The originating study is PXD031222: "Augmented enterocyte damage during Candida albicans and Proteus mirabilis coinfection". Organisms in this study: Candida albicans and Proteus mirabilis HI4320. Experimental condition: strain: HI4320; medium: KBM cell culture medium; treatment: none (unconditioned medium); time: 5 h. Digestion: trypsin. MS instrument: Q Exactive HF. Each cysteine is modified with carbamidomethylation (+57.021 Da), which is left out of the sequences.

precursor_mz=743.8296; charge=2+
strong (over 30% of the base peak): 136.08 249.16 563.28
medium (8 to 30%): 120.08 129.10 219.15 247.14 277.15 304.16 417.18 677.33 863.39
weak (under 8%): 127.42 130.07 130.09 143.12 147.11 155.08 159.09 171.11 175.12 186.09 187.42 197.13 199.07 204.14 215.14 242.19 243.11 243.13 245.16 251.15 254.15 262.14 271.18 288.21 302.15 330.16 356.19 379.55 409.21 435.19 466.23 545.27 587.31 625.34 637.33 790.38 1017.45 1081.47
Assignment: YLESMGENPGFDK
P(correct): 0.99
Mods: none | Formula: C65H95N15O23S | Calculated monoisotopic mass: 1485.6446 Da | Mass error: +0.0 ppm | Backbone bonds with an ion: 9 of 12 | From protein: Outer membrane protein assembly factor BamA (yaeT, B4F262) | Taxon: Proteus mirabilis | Precursor neutral mass: 1485.645 Da
Labelled peaks: 147.11 (y1), 262.14 (y2), 409.21 (y3), 466.23 (y4), 563.28 (y5), 677.33 (y6), 863.39 (y8), 1081.47 (y10), 277.15 (b2), 129.10 (y1-H2O), 130.09 (y1-NH3), 545.27 (y5-H2O), 330.16 (y6-H2O²⁺), 249.16 (a2), 155.08 (internal PG), 215.14 (internal LE-CO), 243.13 (internal LE), 302.15 (internal PGF), 417.18 (internal PGFD), 120.08 (imm F), 136.08 (imm Y)